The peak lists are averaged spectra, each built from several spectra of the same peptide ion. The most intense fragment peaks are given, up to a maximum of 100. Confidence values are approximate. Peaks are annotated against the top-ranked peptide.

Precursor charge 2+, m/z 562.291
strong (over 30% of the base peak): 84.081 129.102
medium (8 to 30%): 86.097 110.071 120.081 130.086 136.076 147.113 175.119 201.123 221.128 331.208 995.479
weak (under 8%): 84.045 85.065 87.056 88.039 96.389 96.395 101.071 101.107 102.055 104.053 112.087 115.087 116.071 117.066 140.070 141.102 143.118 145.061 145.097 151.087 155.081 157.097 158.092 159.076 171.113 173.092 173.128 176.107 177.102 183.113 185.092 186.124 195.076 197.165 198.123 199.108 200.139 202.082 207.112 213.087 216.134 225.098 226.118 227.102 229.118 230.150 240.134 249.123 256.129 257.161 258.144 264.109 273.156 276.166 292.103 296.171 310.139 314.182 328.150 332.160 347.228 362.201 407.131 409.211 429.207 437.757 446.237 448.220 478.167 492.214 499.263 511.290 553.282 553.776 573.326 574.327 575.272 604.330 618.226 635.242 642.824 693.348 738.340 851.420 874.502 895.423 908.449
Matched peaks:
84.045	immonium E-H2O
84.081	immonium K-NH3
86.097	immonium L/I
88.039	immonium D
101.107	a1+
102.055	immonium E
112.087	immonium R-NH3
136.076	immonium Y
158.092	y1-NH3+
175.119	y1+
198.123	b2-H2O+
199.108	b2-NH3+
216.134	b2+
240.134	internal SGL-H2O
256.129	b3-NH3+
257.161	y2-NH3+
258.144	internal SGL
273.156	b3+
314.182	y3-NH3+
331.208	y3+
429.207	y4-NH3+
446.237	y4+
553.282	prec-H2O++
553.776	prec-NH3++
575.272	y5+
738.340	y6+
851.420	y7+
908.449	y8+
995.479	y9+
Match: KSGLYEDGVR
ID confidence: very strong, 99%
Mods: none
Chemical formula: C48H78N14O17
Bonds covered: 8 of 9
Protein's organism: Escherichia coli
Order not fixed by the main ion series: G8-V9

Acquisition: Taxonomy: Escherichia coli. Fragmentation by HCD.